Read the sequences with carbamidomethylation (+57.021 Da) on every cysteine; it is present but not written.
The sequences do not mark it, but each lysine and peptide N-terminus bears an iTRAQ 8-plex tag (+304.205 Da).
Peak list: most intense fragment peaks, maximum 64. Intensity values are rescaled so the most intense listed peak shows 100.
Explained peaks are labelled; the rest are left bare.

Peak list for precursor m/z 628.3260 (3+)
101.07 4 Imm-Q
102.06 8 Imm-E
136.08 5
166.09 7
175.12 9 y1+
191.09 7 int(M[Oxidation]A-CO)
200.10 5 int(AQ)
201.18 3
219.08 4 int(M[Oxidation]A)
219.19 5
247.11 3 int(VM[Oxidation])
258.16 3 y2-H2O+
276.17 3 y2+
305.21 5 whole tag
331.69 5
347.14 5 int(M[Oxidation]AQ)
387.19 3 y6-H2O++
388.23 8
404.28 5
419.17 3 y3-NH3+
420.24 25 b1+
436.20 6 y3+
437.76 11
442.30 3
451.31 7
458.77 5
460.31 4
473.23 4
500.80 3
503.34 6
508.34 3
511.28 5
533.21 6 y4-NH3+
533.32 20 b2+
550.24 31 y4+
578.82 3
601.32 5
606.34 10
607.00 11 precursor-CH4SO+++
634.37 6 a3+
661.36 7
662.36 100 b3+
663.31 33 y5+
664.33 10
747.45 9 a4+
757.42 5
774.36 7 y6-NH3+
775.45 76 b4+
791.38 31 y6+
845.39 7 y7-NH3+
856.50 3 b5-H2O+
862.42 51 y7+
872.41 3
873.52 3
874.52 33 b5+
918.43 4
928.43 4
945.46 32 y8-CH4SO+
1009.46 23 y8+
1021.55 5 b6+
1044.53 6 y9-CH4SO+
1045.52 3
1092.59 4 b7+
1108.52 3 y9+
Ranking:
- DIELVM[Oxidation]AQINCTR, near certain
Formula: C71[13C]7H135N22[15N]O26S2 | Backbone bonds with an ion: 12 of 12 | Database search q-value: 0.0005 | Source protein: NAC-A/B domain-containing protein (PTTT1_LOCUS22603, A0A8J9TLS6) | Neutral mass: 1881.956 Da

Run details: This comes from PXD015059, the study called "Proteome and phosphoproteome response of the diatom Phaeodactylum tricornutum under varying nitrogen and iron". Sample origin: Phaeodactylum tricornutum. Sample conditions: material: cells. Proteins were proteolysed with trypsin. Instrument of acquisition: LTQ Orbitrap Velos.